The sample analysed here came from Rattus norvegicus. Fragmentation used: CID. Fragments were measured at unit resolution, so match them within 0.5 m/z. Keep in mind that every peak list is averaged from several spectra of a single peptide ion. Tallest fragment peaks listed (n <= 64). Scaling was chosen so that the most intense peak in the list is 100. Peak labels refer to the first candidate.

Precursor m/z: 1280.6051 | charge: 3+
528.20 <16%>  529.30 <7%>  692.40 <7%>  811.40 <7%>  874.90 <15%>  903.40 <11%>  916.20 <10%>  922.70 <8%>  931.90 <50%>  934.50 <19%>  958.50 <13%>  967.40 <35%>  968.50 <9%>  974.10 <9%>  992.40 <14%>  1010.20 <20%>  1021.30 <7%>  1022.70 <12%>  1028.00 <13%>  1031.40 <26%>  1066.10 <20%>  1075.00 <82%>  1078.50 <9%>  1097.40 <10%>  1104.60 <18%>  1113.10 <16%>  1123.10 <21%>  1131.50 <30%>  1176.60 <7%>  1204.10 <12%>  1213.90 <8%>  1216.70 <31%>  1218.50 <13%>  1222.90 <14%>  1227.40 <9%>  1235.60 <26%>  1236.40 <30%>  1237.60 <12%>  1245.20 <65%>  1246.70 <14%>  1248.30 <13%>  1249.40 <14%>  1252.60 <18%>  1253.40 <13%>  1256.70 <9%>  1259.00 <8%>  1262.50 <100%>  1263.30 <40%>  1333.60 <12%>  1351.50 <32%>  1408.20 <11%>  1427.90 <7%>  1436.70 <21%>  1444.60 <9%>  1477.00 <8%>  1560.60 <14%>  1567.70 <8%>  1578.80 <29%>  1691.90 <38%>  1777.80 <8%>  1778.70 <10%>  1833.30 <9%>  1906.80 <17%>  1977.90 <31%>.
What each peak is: y12 934.50 | y14 1104.60 | y15 1235.60 | y24(2+) 874.90 | y25(2+) 903.40 | y26(2+) 931.90 | y27(2+) 967.40 | y29(2+) 1031.40 | y31(2+) 1131.50 | y33(2+) 1216.70 | y34(2+) 1245.20 | y37(2+) 1408.20 | y38(2+) 1436.70 | y48(2+) 1777.80 | b26 1906.80 | b27 1977.90 | b45(2+) 1567.70 | b52(2+) 1833.30 | y15-NH3 1218.50 | y27-H2O(2+) 958.50 | y29-H2O(2+) 1022.70 | y38-H2O(2+) 1427.90 | b19-H2O 1333.60 | b30-H2O(2+) or y30-H2O(2+) 1066.10 | y30(2+) or b30(2+) 1075.00 | y36(2+) or b19 1351.50 | b22 or y42(2+) 1578.80 | b23 or y23 1691.90
Putative IDs:
- GGGGGGGGGGLGGGLGNVLGGLISGAAGGGGGGGGGGGMGLGGGGGGGGTAMR, probability 90%
PTMs: none; Formula: C151H251N57O57S2; Explained intensity: 56%; Cleavages seen: 16 of 52; Protein: Calpain small subunit 1 (Capns1, Q64537); Organism: Rattus norvegicus; Order not shown by the fragments: G6-L15, N17-L19, G21-L22, I23-S24, G25-A26, G40-L41, G46-M52